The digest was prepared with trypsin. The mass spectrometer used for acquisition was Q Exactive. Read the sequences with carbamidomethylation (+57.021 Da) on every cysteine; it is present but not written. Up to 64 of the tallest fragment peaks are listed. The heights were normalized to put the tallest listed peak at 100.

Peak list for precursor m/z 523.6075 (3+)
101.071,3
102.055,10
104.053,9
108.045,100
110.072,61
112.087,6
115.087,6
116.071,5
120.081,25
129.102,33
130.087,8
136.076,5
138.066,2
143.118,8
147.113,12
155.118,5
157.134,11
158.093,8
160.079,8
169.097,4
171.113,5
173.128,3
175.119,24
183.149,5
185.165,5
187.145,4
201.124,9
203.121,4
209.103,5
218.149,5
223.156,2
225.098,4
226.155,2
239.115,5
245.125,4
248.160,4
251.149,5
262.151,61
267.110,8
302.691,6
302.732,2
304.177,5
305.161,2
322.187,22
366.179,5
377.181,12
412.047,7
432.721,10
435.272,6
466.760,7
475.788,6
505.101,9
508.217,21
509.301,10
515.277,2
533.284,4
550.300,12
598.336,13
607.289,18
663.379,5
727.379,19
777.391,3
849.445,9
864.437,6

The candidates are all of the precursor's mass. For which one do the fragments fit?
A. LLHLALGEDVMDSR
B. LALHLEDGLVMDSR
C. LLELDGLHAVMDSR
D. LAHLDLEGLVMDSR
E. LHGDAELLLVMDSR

LAHLDLEGLVMDSR, listed as D. The number of matched b and y ions is 5 for A, 8 for B, 5 for C, 11 for D and 7 for E.

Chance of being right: 99%
Fragment assignments:
110.072 → Imm-H
262.151 → y2
175.119 → y1
322.187 → b3
508.217 → y4
607.289 → y5
550.300 → b5
377.181 → y3
157.134 → a2
102.055 → Imm-E
104.053 → Imm-M
849.445 → b8
158.093 → y1-NH3
143.118 → int(GL-CO)
112.087 → Imm-R-NH3
435.272 → b4
304.177 → b3-H2O
251.149 → int(HL)
663.379 → b6
366.179 → int(HLD)
171.113 → int(GL)
209.103 → int(AH)
245.125 → y2-NH3
777.391 → y7
223.156 → int(HL-CO)